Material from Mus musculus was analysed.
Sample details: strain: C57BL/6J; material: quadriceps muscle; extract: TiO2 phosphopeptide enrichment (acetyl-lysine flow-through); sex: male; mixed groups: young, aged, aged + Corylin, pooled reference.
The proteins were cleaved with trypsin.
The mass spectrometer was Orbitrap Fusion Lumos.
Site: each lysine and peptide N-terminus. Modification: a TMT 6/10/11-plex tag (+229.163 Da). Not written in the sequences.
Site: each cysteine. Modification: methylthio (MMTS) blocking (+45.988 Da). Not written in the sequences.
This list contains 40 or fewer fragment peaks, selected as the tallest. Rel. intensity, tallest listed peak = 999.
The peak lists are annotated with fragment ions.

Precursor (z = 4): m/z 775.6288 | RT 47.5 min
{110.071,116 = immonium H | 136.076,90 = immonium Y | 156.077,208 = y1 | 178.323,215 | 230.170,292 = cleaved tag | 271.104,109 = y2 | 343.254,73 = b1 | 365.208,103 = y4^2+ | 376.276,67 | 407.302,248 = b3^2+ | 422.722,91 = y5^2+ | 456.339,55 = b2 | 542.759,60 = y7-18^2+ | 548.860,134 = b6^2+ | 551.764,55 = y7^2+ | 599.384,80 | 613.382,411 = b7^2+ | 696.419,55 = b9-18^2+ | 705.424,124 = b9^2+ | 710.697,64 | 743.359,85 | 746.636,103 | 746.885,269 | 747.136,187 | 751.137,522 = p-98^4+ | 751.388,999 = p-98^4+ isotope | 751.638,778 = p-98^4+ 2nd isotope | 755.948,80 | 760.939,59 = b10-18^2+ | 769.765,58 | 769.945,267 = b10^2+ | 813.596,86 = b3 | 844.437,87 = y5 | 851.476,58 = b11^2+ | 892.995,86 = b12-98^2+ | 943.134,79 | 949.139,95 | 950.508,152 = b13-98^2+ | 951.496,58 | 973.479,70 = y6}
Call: LLKPGEEPSEYT(ph)DEEDTKDH
Confidence in the match: 70%
Runners-up: LLKPGEEPS(ph)EYTDEEDTKDH 15%; LLKPGEEPSEY(ph)TDEEDTKDH 15%
Protein match: Membrane-associated progesterone receptor component 2 (Pgrmc2, Q80UU9)
Protein's organism: Mus musculus